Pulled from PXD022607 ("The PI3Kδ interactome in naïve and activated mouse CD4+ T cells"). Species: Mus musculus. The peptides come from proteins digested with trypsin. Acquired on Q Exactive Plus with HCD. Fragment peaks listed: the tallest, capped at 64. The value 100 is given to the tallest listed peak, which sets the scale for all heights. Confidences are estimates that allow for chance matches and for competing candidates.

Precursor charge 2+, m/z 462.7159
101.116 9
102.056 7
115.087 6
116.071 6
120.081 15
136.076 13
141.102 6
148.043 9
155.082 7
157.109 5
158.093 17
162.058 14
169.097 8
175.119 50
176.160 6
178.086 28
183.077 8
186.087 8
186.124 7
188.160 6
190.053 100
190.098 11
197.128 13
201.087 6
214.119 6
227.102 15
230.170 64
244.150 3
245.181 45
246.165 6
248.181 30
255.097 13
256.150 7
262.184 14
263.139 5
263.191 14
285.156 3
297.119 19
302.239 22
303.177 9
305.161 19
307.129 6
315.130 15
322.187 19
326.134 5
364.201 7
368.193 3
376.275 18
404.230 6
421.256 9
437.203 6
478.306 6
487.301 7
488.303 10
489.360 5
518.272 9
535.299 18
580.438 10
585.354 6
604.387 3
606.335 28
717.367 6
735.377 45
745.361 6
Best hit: [Acetyl]-M[Oxidation]EANVFR, confident, 99%
Formula: C39H61N11O13S; Calculated mass: 923.4171 Da; Matched intensity: 47%; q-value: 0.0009; From protein: Actin-related protein 5 (Actr5, Q80US4)
Peak assignments: y_1 175.12, y_2 322.19, y_3 421.26, y_4 535.30, y_5 606.34, y_6 735.38, y_6^2+ 368.19, b_1 190.05, y_1-H2O 157.11, y_1-NH3 158.09, y_2-NH3 305.16, y_3-NH3 404.23, y_4-NH3 518.27, y_6-H2O 717.37, b_2-CH4SO 255.10, b_3-CH4SO 326.13, a_1 162.06, int ANV 285.16, int EAN-H2O 297.12, int EAN 315.13, imm E 102.06, imm F 120.08